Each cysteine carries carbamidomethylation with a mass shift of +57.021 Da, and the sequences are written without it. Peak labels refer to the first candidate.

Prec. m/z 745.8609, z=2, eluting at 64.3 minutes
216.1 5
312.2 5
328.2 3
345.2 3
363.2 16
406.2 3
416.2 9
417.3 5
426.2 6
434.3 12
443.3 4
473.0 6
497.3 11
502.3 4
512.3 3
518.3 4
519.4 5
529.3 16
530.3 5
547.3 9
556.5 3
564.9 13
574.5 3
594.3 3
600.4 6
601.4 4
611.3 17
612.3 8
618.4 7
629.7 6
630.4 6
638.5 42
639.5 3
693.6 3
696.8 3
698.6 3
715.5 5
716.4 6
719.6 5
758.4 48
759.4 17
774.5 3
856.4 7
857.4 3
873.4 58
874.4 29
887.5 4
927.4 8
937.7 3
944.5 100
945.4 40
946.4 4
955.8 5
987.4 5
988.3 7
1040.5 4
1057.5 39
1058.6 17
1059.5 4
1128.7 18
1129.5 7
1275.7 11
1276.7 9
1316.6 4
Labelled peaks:
* 312.2 = y(2) +HR
* 426.2 = y(3) +N
* 497.3 = y(4) +A
* 611.3 = y(5) +N
* 758.4 = y(6) +F
* 873.4 = y(7) +D
* 944.5 = y(8) +A
* 473.0 = y(8)(2+)
* 1057.5 = y(9) +L
* 1128.7 = y(10) +A
* 564.9 = y(10)(2+)
* 1275.7 = y(11) +F
* 638.5 = y(11)(2+)
* 216.1 = b(2) +SQ
* 363.2 = b(3) +F
* 434.3 = b(4) +A
* 547.3 = b(5) +L
* 618.4 = b(6) +A
* 1316.6 = b(12)
* 594.3 = y(5)-17
* 856.4 = y(7)-17
* 927.4 = y(8)-17
* 1040.5 = y(9)-17
* 345.2 = b(3)-18
* 416.2 = b(4)-18
* 529.3 = b(5)-18
* 600.4 = b(6)-18
* 715.5 = b(7)-18
* 716.4 = b(7)-17
* 406.2 = a(4)
* 519.4 = a(5)
* 612.3 = y(5) 13C
* 759.4 = y(6) 13C
* 857.4 = y(7)-17 13C
* 874.4 = y(7) 13C
* 945.4 = y(8) 13C
* 1058.6 = y(9) 13C
* 1129.5 = y(10) 13C
* 1276.7 = y(11) 13C
Possible identities:
#1 SQFALADFNANHR 99%
Modifications: none; Monoisotopic mass: 1489.7062 Da; Error: +0.7 ppm; Intensity explained: 86%; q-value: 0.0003; Source protein: P146 adhesin like-protein, p97 paralog (p146, Q5ZZM3); Location: 159-171; Protein's organism: Mesomycoplasma hyopneumoniae

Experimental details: The study's record names Mesomycoplasma hyopneumoniae 232 and Mycoplasma feriruminatoris. Sample details: strain: 232; material: cells; medium: Hayflick medium without glucose with 0.5% sodium pyruvate; time: 48 h growth. Protease: trypsin. Recorded with CID fragmentation (instrument: LTQ Orbitrap Velos). Fragment masses are of low resolution, good to about 0.5 m/z.